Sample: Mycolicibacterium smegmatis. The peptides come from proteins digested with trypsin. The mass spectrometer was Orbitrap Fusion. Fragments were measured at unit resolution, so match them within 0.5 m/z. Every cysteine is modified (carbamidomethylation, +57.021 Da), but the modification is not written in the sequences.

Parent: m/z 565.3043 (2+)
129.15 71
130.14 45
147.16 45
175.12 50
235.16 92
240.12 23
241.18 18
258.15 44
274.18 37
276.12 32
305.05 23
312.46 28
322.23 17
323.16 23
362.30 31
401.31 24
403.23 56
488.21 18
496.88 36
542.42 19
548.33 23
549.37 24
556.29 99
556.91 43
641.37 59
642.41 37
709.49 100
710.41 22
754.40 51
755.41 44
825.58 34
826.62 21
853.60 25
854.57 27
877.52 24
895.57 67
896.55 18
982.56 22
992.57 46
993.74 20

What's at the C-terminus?
Arginine (R)

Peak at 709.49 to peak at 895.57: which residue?
A gap of 186.08 fits tryptophan (W), residue mass 186.08.

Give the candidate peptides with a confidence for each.
  HPWGQVHLR | 98%

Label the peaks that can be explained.
709.49 y6
556.29 precursor-H2O++
235.16 b2
895.57 y7
403.23 b3-H2O
175.12 y1
992.57 y8
496.88 y8++
877.52 y7-H2O
710.41 y6 isotope
993.74 y8 isotope
896.55 y7 isotope

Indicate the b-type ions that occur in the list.
b2.

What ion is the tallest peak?
m/z 709.49: y6, the last 6 residues (GQVHLR), charge 1+.

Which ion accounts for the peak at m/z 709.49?
The peak at m/z 709.49 comes from y6, that is, the last 6 residues (GQVHLR), charge 1+.

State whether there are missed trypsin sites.
The peptide contains none.